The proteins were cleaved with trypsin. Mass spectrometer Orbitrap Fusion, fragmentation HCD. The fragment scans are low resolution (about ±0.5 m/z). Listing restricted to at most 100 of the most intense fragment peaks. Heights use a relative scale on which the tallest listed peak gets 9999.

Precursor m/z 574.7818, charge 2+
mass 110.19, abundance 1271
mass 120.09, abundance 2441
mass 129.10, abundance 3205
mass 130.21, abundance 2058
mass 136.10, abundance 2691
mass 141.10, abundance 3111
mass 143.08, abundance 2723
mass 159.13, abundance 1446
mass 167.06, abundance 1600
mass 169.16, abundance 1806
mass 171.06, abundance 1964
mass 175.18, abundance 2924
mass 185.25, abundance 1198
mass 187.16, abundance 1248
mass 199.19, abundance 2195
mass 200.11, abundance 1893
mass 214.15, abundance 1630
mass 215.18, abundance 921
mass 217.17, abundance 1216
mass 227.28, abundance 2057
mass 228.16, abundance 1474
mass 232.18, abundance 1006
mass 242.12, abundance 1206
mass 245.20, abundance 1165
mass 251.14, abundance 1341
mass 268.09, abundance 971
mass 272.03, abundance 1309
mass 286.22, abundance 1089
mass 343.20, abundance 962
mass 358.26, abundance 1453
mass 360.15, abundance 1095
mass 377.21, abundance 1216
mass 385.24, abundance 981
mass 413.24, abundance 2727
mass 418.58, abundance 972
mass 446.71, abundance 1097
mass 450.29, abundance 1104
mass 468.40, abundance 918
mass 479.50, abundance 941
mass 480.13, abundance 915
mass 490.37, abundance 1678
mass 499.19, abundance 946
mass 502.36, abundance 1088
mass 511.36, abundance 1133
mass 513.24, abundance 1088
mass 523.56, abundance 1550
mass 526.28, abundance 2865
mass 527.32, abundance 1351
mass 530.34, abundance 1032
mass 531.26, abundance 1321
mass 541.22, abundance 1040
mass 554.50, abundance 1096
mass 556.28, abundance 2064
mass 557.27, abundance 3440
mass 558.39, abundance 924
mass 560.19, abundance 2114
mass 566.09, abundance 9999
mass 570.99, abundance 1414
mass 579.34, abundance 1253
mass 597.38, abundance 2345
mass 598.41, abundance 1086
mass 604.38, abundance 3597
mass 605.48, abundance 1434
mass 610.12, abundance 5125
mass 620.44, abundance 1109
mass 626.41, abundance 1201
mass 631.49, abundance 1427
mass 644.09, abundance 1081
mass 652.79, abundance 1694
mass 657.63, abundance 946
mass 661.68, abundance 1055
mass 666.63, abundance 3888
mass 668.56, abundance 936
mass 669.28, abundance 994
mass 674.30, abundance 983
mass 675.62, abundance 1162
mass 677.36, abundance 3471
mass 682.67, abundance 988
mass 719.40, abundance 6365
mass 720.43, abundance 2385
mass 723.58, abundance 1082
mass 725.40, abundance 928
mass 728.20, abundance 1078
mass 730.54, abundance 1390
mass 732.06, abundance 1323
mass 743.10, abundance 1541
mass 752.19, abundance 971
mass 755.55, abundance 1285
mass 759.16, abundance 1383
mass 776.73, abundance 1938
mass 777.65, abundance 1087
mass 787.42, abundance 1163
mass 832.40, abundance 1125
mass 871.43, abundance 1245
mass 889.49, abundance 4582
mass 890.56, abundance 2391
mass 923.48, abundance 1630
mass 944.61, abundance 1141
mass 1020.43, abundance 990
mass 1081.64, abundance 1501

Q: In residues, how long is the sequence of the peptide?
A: The peptide is 10 residues long.

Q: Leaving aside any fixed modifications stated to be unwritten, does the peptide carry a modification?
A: None to report.

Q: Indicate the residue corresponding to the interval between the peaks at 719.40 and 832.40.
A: Difference 113.00, in line with leucine or isoleucine (L/I) (residue mass 113.08).

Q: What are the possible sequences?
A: QMGIDNLMAR
Posterior probability: 99%
Also possible: none

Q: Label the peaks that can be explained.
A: y1 at 175.18, a2 at 232.18, b2-H2O at 242.12, y3 at 377.21, b4-NH3 at 413.24, y4 at 490.37, p-H2O²⁺ at 566.09, y5 at 604.38, y5 iso1 at 605.48, y6 at 719.40, y6 iso1 at 720.43, y7 at 832.40, y8 at 889.49, y8 iso1 at 890.56, y9 at 1020.43

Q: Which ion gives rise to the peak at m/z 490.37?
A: m/z 490.37 is y4: the last 4 residues (LMAR), charge 1+.

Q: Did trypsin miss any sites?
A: It has none.

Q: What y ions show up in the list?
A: y1, y3, y4, y5, y6, y7, y8 and y9.